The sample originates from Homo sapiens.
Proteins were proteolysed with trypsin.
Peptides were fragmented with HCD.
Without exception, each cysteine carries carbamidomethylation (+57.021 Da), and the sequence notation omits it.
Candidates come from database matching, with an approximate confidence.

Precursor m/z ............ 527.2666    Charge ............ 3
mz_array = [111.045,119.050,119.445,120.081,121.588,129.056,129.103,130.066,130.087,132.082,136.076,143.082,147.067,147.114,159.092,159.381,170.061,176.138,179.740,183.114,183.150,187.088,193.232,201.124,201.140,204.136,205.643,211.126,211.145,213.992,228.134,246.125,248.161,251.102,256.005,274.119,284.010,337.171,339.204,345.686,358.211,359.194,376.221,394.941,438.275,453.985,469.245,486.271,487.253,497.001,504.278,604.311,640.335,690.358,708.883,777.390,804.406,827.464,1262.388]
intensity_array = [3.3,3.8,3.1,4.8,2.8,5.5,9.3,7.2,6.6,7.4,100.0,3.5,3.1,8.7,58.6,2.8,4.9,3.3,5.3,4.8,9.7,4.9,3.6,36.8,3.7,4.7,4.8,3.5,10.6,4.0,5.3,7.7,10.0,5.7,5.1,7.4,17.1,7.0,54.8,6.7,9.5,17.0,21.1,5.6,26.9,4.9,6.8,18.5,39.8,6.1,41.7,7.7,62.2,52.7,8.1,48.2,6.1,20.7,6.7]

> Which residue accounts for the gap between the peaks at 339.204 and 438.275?
It works out to 99.071, which fits valine (V) (residue mass 99.068).

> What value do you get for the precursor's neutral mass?
1578.778 Da, from (m/z − 1.00728) × 3.

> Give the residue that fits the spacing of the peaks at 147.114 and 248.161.
The residue mass of threonine (T) is 101.048, which matches the gap of 101.047.

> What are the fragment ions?
147.114 [y1 +K], 248.161 [y2 +T], 376.221 [y3 +Q], 504.278 [y4 +Q], 690.358 [y5 +W], 345.686 [y5^2], 777.390 [y6 +S], 211.145 [b2 +PL], 339.204 [b3 +Q], 438.275 [b4 +V], 640.335 [b6 +SD], 129.103 [y1-H2O], 130.087 [y1-NH3], 358.211 [y3-H2O], 359.194 [y3-NH3], 486.271 [y4-H2O], 487.253 [y4-NH3], 337.171 [y5-NH3^2], 183.150 [a2], 228.134 [QV internal], 246.125 [SW-CO internal], 251.102 [YS internal], 274.119 [SW internal], 136.076 [Imm-Y], 159.092 [Imm-W]

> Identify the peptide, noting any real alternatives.
PLQVSDYSWQQTK, 0.99

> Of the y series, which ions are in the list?
y1, y2, y3, y4, y5 and y6.

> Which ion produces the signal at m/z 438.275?
It is b4 at m/z 438.275: the first 4 residues (PLQV), charge 1+.

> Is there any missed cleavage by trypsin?
None were missed.

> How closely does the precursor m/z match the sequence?
The expected m/z is 527.2632, making the error +6.4 ppm.